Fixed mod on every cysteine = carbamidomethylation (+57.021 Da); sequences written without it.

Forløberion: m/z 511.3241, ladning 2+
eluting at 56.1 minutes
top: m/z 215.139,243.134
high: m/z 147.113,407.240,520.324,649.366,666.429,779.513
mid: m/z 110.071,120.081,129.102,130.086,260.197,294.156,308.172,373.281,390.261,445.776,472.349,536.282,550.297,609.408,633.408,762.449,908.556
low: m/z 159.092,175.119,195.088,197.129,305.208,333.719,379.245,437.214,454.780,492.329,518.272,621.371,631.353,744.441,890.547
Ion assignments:
ion	m/z
a2	215.139
b2	243.134
y7	779.513
y6	666.429
y1	147.113
int(LGHV)	407.240
b6	649.366
y1-NH3	130.086
y1-H2O	129.102
b7	762.449
y8	908.556
y8-H2O 2+	445.776
int(GHV)	294.156
y7 2+	390.261
int(LGH)	308.172
y4	472.349
imm. H	110.071
y2	260.197
y3	373.281
y5	609.408
b5	550.297
b6-H2O	631.353
y5 2+	305.208
int(GH)	195.088
a6	621.371
y6 2+	333.719
int(ELGH)	437.214
y8 2+	454.780
y8-H2O	890.547
b7-H2O	744.441
Interpretation: LELGHVLIK [secure, 99%]
Modified residues: none | Calculated mass: 1020.6332 Da | Share of listed intensity explained: 84% | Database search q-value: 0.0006 | Measured neutral mass: 1020.634 Da | Order not fixed by the main ion series: none

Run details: For digestion, trypsin was used. Peptides were fragmented with HCD and the spectra were recorded on Orbitrap Exploris 480.